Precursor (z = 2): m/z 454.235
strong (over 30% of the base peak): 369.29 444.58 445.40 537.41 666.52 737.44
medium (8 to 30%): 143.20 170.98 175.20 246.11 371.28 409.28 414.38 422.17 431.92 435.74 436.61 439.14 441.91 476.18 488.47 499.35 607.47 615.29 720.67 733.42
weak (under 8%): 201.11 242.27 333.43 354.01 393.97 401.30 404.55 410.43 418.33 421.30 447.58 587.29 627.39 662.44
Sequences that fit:
1) GLAEQYAR [0.99]
Modifications: none
Calculated mass: 906.4559 Da
Intensity explained: 60%
Order not fixed by the main ion series: G1-L2
Peak annotations: 175.20 y1; 246.11 y2; 409.28 y3; 537.41 y4; 666.52 y5; 737.44 y6; 369.29 y6^2+; 242.27 b3; 371.28 b4; 499.35 b5; 662.44 b6; 733.42 b7; 143.20 a2; 445.40 parent-H2O^2+; 410.43 y3 M+1

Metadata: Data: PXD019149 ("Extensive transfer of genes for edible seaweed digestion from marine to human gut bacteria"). The sample under study is from Bacteroides thetaiotaomicron. Conditions of this sample: strain: 3731. Protease used: trypsin. How were the spectra acquired? On LTQ Orbitrap Classic, using CID. Fragment masses are of low resolution, good to about 0.5 m/z.